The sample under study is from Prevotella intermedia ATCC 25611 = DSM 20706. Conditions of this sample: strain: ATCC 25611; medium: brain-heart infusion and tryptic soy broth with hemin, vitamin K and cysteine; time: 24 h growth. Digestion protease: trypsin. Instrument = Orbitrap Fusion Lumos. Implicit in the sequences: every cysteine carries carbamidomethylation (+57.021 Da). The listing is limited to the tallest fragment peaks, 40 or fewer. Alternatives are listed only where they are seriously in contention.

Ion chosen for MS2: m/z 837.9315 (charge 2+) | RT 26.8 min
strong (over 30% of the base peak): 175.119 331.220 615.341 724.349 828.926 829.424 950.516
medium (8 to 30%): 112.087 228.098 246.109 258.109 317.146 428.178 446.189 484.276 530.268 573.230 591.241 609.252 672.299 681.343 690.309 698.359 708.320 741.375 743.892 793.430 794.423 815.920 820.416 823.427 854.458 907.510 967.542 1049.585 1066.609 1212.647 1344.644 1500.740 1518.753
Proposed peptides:
1. STGAEYVILGHSERR: 99%
Mods: none | Calculated mass: 1673.8485 Da | Matched intensity: 86% | Protein match: Triosephosphate isomerase (tpiA, A0A2M8TS90) | Position in protein: 539-553 | Stretches of unproven order: G10-E13
Peak annotations:
y1 175.119
y2 331.220
y6 741.375
y7 854.458
y8 967.542
y8++ 484.276
y9 1066.609
y10++ 615.341
y13++ 743.892
y14++ 794.423
b3 246.109
b4 317.146
b5 446.189
b6 609.252
b7 708.320
b13 1344.644
b14 1500.740
y4-NH3 530.268
y6-NH3 724.349
y8-NH3 950.516
y9-NH3 1049.585
y10-NH3 1212.647
b3-H2O 228.098
b5-H2O 428.178
b6-H2O 591.241
b7-H2O 690.309
p-H2O++ 828.926
p-NH3++ 829.424
GAE internal 258.109
imm(R-NH3) 112.087